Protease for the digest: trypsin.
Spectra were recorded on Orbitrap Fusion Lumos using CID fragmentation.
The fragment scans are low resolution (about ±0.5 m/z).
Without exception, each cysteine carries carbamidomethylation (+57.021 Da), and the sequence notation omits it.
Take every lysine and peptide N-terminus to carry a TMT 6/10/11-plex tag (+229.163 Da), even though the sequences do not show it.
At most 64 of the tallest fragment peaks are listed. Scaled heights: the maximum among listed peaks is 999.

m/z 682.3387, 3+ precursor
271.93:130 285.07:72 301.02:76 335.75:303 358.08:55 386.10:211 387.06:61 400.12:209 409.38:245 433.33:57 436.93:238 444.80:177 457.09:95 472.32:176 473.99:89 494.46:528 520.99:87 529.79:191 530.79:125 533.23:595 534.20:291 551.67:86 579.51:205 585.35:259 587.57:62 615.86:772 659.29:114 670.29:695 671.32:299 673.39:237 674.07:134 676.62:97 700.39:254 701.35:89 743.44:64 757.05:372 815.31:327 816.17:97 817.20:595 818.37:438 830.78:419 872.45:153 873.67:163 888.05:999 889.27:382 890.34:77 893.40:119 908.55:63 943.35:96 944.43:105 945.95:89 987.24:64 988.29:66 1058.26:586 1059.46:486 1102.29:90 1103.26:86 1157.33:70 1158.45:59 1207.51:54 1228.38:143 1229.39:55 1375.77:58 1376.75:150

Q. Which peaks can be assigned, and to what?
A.
* 271.93 = y2
* 301.02 = b1
* 335.75 = y5²⁺
* 386.10 = y3
* 387.06 = y3+i
* 400.12 = b2
* 409.38 = y6²⁺
* 444.80 = y7²⁺
* 457.09 = b3
* 472.32 = b8²⁺
* 494.46 = y8²⁺
* 529.79 = b9²⁺
* 533.23 = y4
* 551.67 = y9²⁺
* 579.51 = b10²⁺
* 585.35 = b4
* 587.57 = y10²⁺
* 615.86 = y11²⁺
* 670.29 = y5
* 671.32 = y5+i
* 673.39 = y12²⁺
* 676.62 = precursor-H2O³⁺
* 700.39 = b5
* 701.35 = b5+i
* 757.05 = b13²⁺
* 815.31 = b6
* 816.17 = b6+i
* 817.20 = y6
* 830.78 = b14²⁺
* 872.45 = b7
* 943.35 = b8
* 987.24 = y8
* 1058.26 = b9
* 1059.46 = b9+i
* 1102.29 = y9
* 1157.33 = b10
* 1158.45 = b10+i
* 1228.38 = b11
* 1229.39 = b11+i
* 1375.77 = b12

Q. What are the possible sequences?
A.
1. AVGQDDGADVAFHFNPR - confident, 99%

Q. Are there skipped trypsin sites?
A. Missed sites: 0.